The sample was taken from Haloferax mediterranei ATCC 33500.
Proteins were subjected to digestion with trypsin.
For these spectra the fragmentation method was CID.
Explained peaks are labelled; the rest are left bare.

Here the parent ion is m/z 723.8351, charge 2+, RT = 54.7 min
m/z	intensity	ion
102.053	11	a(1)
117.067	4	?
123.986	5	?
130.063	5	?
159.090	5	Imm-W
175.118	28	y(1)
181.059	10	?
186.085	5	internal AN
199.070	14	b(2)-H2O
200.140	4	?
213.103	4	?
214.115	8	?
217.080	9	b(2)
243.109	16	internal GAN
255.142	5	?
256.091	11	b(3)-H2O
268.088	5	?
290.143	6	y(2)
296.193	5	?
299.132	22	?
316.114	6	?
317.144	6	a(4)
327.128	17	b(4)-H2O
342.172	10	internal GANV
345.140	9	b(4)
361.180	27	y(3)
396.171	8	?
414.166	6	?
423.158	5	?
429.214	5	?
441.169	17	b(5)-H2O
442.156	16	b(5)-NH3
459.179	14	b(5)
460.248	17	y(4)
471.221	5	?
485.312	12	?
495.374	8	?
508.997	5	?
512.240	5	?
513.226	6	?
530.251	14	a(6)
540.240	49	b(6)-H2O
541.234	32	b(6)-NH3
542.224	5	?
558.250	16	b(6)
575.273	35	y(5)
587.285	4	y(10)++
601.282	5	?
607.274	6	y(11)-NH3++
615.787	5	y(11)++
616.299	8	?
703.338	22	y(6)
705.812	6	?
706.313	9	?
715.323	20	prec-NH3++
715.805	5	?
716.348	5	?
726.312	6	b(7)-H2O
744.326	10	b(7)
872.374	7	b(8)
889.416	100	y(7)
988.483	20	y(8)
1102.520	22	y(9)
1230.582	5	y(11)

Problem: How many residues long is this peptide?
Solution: The peptide is 13 residues long.

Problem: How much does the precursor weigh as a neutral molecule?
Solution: 1445.656 Da [(m/z − 1.00728) × 2].

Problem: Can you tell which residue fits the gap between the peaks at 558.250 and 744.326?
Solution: The spacing comes out at 186.076. That corresponds to tryptophan (W), residue mass 186.079.

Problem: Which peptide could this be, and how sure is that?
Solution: {"ESGANVWQDVADR": "99%"}

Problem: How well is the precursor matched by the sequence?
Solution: The mass error is +1.5 ppm, as the calculated m/z is 723.8340.